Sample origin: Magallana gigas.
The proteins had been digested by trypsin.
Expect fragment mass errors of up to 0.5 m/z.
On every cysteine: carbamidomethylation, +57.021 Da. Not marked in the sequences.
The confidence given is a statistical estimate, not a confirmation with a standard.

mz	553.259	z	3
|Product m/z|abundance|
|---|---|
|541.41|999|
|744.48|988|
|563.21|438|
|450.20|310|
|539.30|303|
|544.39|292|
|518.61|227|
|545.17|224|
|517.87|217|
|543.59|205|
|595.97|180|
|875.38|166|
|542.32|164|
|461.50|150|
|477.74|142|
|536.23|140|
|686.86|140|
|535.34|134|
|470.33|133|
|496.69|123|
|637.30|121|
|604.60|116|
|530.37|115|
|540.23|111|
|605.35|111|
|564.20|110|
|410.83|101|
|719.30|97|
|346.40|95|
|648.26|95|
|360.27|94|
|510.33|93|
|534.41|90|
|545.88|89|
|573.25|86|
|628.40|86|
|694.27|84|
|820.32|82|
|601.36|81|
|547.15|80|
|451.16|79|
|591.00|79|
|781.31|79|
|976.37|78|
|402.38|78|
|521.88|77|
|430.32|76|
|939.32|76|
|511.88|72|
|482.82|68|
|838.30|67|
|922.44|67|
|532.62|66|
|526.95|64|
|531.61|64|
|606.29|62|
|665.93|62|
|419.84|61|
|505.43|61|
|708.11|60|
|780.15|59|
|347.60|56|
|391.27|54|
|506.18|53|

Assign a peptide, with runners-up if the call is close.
{"YKENIATGSMLCDR": "99%"}

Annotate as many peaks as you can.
{"b6^2": 360.27, "y6^2": 391.27, "b7^2 or y7-H2O^2": 410.83, "y7^2": 419.84, "y3": 450.20, "y3 isotope": 451.16, "y8^2": 470.33, "b9^2": 482.82, "b4": 535.34, "b10-H2O^2": 539.30, "y4": 563.21, "y4 isotope": 564.20, "b11-H2O^2": 595.97, "b5": 648.26, "y5": 694.27, "b6": 719.30, "y6": 781.31, "b7 or y7-H2O": 820.32, "y7": 838.30, "y8-NH3": 922.44, "y8": 939.32}

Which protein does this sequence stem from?
VWFD domain-containing protein (A0A8W8J1J2), residues 39 to 52; the same sequence is also encoded elsewhere (other genes: 1).